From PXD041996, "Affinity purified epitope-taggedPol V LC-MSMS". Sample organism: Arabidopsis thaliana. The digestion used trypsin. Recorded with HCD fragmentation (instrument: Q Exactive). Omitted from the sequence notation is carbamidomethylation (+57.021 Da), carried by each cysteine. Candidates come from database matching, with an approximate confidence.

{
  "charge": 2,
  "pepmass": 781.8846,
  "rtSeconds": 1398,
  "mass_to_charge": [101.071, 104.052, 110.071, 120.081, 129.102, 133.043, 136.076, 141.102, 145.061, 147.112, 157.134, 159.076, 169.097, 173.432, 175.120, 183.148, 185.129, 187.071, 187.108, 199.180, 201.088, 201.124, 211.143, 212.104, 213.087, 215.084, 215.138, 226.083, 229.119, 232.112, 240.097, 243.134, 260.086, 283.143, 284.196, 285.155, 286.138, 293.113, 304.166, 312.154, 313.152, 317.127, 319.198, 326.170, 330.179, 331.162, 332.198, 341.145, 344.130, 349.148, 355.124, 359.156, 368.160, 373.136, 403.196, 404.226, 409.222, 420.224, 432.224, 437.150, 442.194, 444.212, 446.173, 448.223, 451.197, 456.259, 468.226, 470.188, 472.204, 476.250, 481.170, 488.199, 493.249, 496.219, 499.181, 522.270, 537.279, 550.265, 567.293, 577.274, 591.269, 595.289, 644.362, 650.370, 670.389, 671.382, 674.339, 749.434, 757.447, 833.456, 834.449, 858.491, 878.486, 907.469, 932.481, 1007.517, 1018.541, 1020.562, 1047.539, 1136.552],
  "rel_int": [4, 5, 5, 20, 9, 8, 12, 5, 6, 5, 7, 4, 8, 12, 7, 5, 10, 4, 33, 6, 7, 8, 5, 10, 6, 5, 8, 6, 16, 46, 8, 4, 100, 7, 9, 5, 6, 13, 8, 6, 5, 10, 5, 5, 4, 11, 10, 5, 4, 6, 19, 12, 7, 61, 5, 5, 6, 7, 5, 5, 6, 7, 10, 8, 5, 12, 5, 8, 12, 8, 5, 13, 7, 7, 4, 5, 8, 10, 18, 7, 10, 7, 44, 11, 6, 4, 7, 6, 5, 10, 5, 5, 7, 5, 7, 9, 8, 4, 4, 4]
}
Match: CVGEVCTIPLDTAK, 90%
Mods: only the fixed ones; Error: +4.2 ppm; Explained intensity: 16%; Protein: Mitochondrial uncoupling protein 1 (PUMP1, O81845); Measured neutral mass: 1561.755 Da; Specificity: one end was not made by the enzyme; Residues whose order the peaks leave open: C1-G3, P9-D11, T12-A13
Fragment matches: y(1)+ 147.112 | y(3)+ 319.198 | y(6)+ 644.362 | y(7)+ 757.447 | y(8)+ 858.491 | y(9)+ 1018.541 | b(3)+ 317.127 | b(4)+ 446.173 | y(1)-H2O+ 129.102 | y(2)-NH3+ 201.124 | a(1)+ 133.043 | a(2)+ 232.112